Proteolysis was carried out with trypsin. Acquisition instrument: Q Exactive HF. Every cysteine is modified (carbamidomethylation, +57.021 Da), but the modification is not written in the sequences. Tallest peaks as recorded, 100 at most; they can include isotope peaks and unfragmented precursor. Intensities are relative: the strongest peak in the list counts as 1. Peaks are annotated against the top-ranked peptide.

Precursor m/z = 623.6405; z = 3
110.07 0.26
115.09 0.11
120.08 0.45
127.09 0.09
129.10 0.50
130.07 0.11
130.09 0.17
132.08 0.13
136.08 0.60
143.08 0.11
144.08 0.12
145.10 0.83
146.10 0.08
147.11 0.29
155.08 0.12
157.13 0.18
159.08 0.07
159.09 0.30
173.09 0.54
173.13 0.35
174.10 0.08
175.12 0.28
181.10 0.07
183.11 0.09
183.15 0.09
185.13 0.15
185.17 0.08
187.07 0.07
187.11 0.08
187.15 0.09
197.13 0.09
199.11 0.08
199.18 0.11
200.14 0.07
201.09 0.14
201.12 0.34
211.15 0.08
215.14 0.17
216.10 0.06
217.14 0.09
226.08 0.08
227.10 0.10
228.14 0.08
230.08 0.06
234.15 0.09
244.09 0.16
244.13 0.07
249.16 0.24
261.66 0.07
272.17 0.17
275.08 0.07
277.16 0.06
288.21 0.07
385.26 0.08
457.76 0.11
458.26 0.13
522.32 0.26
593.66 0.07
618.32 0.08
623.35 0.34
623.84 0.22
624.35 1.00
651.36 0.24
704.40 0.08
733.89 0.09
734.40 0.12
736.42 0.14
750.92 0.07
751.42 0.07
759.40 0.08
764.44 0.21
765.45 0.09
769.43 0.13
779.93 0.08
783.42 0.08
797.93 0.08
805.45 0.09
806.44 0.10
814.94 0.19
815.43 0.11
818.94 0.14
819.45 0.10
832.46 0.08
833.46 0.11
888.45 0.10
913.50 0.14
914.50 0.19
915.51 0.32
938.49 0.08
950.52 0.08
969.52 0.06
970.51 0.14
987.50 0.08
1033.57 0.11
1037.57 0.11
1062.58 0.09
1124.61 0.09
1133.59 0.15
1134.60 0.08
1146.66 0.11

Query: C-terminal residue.
Arginine (R).

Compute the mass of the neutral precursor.
With 1.00728 as the proton mass, (m/z − 1.00728) × 3 = 1867.900 Da.

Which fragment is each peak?
175.12 y1 +R; 272.17 y2 +P; 385.26 y3 +L; 522.32 y4 +H; 261.66 y4++; 651.36 y5 +E; 764.44 y6 +L; 950.52 y7 +W; 1037.57 y8 +S; 1124.61 y9 +S; 797.93 y13++; 275.08 b2 +NC; 110.07 imm(H); 159.09 imm(W); 765.45 y6 13C

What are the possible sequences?
1) NCKDNLSSWLEHLPR (99%)

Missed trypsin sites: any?
1 altogether: after K3.